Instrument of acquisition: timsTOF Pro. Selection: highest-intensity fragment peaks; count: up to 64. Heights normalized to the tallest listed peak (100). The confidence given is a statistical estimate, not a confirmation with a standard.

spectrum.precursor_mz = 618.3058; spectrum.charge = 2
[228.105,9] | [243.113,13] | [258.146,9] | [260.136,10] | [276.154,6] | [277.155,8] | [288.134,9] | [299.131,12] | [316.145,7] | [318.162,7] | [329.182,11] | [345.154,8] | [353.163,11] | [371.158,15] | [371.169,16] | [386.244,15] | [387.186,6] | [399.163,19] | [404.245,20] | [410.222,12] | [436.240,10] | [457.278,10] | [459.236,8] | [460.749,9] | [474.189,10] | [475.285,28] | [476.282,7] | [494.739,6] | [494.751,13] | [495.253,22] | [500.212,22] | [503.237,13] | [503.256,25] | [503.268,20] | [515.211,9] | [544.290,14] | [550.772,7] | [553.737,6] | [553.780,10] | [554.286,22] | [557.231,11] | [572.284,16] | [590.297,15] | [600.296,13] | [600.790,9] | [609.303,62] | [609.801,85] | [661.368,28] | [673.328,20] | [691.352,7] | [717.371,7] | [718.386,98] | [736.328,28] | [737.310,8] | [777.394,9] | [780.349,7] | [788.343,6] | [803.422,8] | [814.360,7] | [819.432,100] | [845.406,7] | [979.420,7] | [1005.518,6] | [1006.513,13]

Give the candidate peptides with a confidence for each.
ETWTGWAKEK
Estimated confidence: 0.99

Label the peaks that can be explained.
y2-H2O	258.146
int. TW-CO	260.136
y2	276.154
int. TW	288.134
int. AKE	329.182
int. WTG	345.154
y3-H2O	386.244
b3-H2O	399.163
y3	404.245
y7^2	410.222
y4-H2O	457.278
y4	475.285
y8-NH3^2	494.751
b4-H2O	500.212
y8^2	503.256
y9^2	553.780
b5-H2O	557.231
parent-H2O^2	609.303
parent-NH3^2	609.801
y5	661.368
y6	718.386
b7-H2O	814.360
y7	819.432
y8	1005.518

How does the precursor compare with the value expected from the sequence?
With a calculated m/z of 618.3064, the error comes to -1.0 ppm.

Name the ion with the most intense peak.
m/z 819.432 is identified as y7, representing the last 7 residues (TGWAKEK), charge 1+.

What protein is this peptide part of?
Embryonic protein DC-8-like (LOC101509550, A0A1S2YPX2, Cicer arietinum), residues 66 to 75; it is shared, with other genes numbering 1.

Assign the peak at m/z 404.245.
The signal at m/z 404.245 corresponds to y3, namely the last 3 residues (KEK), charge 1+.